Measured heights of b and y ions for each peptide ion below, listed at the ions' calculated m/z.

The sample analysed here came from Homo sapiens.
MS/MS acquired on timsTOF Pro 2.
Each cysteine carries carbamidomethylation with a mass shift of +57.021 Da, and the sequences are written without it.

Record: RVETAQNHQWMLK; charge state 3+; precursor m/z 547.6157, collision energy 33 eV
260.197 75 y2
385.219 49 b3
468.736 100 b8 2+
486.267 44 b4
532.765 78 b9 2+
557.304 55 b5
625.805 77 b10 2+
628.814 81 y10 2+
685.363 17 b6
799.406 61 b7
842.434 33 y6
936.465 36 b8

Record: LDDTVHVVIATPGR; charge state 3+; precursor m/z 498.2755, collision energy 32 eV
329.193 58 y3
475.283 100 y9 2+
501.278 67 y5
524.817 73 y10 2+
544.261 34 b5
575.341 87 y11 2+
614.362 52 y6
631.343 58 b12 2+
659.854 50 b13 2+
681.320 41 b6
713.430 91 y7
780.389 12 b7
812.499 80 y8
879.457 52 b8
949.558 37 y9

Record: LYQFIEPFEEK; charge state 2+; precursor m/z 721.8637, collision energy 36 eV
405.198 27 y3
405.213 34 b3
552.282 50 b4
649.319 100 y5
665.366 19 b5
778.362 79 y6
891.446 37 y7
891.461 41 b7
1038.514 51 y8
1038.530 80 b8
1166.573 80 y9
1167.572 28 b9

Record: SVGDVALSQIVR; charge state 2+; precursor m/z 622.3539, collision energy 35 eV
359.156 87 b4
515.330 46 y4
602.362 95 y5
715.446 100 y6
786.483 69 y7
885.552 84 y8
1000.579 54 y9
1057.600 100 y10

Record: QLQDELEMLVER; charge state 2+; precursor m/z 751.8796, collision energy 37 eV
242.150 38 b2
304.162 50 y2
370.208 49 b3
403.230 41 y3
485.235 56 b4
516.314 49 y4
614.278 45 b5
647.354 100 y5
727.362 11 b6
776.397 93 y6
856.405 37 b7
889.481 98 y7
1018.524 79 y8
1100.529 22 b9
1133.551 68 y9
1199.598 12 b10
1261.609 40 y10
1328.640 27 b11
1374.693 18 y11